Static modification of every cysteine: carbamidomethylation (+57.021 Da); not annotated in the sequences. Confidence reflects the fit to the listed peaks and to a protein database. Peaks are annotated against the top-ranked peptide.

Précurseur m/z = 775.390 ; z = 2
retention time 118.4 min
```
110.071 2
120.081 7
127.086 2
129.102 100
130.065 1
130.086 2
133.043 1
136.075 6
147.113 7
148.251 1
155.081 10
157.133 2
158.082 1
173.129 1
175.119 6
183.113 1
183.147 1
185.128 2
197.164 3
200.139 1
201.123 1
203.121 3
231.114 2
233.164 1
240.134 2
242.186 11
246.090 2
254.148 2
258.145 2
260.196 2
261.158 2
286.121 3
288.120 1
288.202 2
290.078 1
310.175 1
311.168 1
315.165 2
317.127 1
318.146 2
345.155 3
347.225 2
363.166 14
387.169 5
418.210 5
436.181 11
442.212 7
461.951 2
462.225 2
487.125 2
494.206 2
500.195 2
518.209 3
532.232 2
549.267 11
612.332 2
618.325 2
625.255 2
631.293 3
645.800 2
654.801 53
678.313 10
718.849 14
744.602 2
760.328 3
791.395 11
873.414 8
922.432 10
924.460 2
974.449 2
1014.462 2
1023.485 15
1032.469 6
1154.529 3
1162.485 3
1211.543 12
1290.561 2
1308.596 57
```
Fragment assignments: y1 +K (147.113), y3 +CE (436.181), y4 +I (549.267), y5 +E (678.313), y6 +I (791.395), y7 +M (922.432), y8 +T (1023.485), y9 +M (1154.529), y10 +G (1211.543), y11 +P (1308.596), y11++ (654.801), y12++ +K (718.849), b2 +IK (242.186), y1-H2O (129.102), y1-NH3 (130.086), y2-H2O (258.145), y11-H2O++ (645.800), int PG-CO (127.086), int PG (155.081), int PGM (286.121), int CE (290.078), int PGMT (387.169), int PGMTM (518.209), int PGMTMI (631.293), immonium C(cam) (133.043)
Assignment: IKPGMTMIEICEK, probability 99%
Modified residues: only the fixed ones; Chemical formula: C66H116N16O20S3; Backbone bonds with an ion: 11 of 12; Taxon: Homo sapiens; Precursor neutral mass: 1548.765 Da; Stretches of unproven order: C11-E12

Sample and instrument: Material from Homo sapiens was analysed. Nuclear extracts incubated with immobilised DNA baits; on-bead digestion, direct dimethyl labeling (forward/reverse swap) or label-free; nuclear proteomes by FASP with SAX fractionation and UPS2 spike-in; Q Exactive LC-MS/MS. The sample: strain: K562; treatment: none (nuclear proteome); extract: nuclear extract, FASP digest; method: label-free, SAX fractionation; fraction: SAX pH 8. Fragmentation: HCD.